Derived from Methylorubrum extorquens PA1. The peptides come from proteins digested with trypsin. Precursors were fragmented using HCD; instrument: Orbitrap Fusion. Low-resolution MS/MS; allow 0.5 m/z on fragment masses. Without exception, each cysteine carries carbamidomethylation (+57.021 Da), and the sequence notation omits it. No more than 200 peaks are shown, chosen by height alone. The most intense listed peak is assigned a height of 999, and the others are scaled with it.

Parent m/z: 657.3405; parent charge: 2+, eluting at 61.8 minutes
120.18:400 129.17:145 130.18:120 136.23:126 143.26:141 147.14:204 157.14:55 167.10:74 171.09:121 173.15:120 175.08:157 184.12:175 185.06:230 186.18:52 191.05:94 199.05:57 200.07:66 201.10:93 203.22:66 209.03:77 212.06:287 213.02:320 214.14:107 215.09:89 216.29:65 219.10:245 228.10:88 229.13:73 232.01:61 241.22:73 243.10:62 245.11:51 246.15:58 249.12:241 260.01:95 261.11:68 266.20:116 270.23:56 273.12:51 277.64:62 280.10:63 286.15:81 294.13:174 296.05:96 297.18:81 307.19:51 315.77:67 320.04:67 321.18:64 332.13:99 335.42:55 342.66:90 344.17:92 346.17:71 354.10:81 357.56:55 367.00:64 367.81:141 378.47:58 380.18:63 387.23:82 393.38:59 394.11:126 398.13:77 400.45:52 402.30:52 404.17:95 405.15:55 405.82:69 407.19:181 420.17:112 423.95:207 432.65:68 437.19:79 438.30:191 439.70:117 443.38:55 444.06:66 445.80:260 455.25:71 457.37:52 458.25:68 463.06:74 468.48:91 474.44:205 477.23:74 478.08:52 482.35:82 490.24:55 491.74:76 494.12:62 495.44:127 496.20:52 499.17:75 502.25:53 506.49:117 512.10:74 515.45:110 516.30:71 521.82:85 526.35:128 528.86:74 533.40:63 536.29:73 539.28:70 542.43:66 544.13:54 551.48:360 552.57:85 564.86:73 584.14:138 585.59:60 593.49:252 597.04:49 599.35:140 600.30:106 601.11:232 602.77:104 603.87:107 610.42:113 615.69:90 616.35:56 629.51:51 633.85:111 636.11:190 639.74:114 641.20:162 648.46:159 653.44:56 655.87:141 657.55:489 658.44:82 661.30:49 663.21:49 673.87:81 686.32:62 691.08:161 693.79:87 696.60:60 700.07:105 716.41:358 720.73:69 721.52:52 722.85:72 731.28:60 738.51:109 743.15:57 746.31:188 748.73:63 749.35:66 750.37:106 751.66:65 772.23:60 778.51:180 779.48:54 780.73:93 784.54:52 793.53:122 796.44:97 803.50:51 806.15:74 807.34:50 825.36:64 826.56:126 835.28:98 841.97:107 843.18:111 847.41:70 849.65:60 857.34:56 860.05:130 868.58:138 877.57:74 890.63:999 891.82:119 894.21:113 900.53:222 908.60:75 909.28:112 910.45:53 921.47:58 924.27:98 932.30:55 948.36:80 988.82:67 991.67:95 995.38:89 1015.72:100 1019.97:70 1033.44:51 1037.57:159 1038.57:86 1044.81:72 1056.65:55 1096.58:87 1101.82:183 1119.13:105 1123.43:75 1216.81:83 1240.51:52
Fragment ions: y1 = 147.14, y2 = 294.13, y4 = 536.29, y5 = 593.49, y7 = 793.53, y8 = 890.63, y10 = 1101.82, y10²⁺ = 551.48, y11 = 1216.81, b2 = 213.02, b8 = 778.51, y1-H2O = 129.17, a2 = 185.06, b4-NH3 or y3 = 407.19, p-H2O²⁺ = 648.46, imm F = 120.18, b8 iso1 = 779.48, y8 iso1 = 891.82
ID: PDPNPTVGELFK
Posterior probability: 0.99
Next best: none
Formula: C60H92N14O19; Theoretical neutral mass: 1312.6663 Da; Precursor mass error: +0.1 ppm; Intensity explained: 20%; Protein's organism: Methylorubrum extorquens; Residues the ladder does not order: P3-N4, T6-V7, E9-L10